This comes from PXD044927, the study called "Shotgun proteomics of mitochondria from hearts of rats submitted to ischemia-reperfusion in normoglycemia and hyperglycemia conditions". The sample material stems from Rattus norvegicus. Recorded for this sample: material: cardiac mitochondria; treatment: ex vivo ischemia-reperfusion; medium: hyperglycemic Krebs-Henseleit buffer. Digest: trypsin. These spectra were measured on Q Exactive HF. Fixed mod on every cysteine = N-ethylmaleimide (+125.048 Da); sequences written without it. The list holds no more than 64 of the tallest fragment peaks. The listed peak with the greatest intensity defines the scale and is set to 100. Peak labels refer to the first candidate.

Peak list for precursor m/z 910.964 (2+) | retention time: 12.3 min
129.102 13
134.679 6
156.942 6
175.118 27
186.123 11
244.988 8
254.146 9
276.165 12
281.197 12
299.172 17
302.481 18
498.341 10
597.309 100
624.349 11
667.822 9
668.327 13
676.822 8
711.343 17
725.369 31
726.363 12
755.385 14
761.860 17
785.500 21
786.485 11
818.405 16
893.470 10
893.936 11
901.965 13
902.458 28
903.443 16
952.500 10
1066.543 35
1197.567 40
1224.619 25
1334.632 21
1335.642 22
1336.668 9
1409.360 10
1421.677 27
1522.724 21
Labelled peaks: 175.118 y(1) +R, 276.165 y(2) +T, 597.309 y(5) +PSH, 725.369 y(6) +Q, 952.500 y(8) +NL, 1066.543 y(9) +N, 1197.567 y(10) +M, 1334.632 y(11) +H, 667.822 y(11)^2+, 1421.677 y(12) +S, 711.343 y(12)^2+, 1522.724 y(13) +T, 761.860 y(13)^2+, 818.405 y(14)^2+ +L, 186.123 b(2) +GK, 624.349 b(6), 755.385 b(7) +M, 1224.619 b(11), 281.197 b(3)-H2O, 901.965 prec-H2O^2+, 902.458 prec-NH3^2+, 668.327 y(11)^2+ M+1, 1335.642 y(11) M+1
Top candidate: GKLTSHMNNLQPSHTR - 99%
Modifications: none
Chemical formula: C75H125N27O24S
Matched intensity: 73%
Backbone bonds with an ion: 11 of 15
Neutral mass: 1819.913 Da